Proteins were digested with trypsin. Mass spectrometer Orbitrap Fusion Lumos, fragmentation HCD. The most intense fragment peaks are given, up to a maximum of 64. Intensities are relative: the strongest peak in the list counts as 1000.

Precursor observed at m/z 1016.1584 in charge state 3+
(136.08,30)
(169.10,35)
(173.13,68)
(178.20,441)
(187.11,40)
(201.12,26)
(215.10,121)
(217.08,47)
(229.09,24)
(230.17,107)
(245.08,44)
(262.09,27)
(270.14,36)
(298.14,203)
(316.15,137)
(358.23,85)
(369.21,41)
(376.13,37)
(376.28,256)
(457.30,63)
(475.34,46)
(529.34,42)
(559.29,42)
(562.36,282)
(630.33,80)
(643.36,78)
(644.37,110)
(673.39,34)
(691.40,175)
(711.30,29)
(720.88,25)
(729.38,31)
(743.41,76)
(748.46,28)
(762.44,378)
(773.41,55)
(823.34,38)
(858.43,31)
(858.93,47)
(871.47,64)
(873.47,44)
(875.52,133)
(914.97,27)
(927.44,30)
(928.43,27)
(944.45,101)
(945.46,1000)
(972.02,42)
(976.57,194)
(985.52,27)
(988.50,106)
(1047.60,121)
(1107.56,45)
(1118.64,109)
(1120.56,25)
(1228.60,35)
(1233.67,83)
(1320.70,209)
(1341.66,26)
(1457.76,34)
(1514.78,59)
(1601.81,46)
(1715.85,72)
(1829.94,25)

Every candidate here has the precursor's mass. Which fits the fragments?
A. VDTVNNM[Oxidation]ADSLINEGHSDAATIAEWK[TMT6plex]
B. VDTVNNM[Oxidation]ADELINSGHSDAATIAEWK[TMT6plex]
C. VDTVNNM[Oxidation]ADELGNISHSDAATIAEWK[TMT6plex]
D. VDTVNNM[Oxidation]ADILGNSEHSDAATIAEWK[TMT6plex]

It is B, VDTVNNM[Oxidation]ADELINSGHSDAATIAEWK[TMT6plex]. Totals of matched b and y ions: 15 for A, 19 for B, 15 for C and 14 for D.

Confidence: almost certain, 99%
Explained peaks: int TV-CO = 173.13, a2 = 187.11, int TV = 201.12, b2 = 215.10, int DT = 217.08, int NN = 229.09, cleaved tag = 230.17, int DE = 245.08, int NM[Oxidation] = 262.09, b3-H2O = 298.14, b3 = 316.15, int NNM[Oxidation] = 376.13, y1 = 376.28, y2 = 562.36, y3-H2O = 673.39, y3 = 691.40, y11^2+ = 729.38, y4 = 762.44, y14^2+ = 858.43, y14^2+ iso1 = 858.93, y5 = 875.52, y15^2+ = 914.97, y6 = 976.57, y7 = 1047.60, y8 = 1118.64, y19-NH3^2+ = 1120.56, y9 = 1233.67, y10 = 1320.70, y11 = 1457.76, y12 = 1514.78, y13 = 1601.81, y14 = 1715.85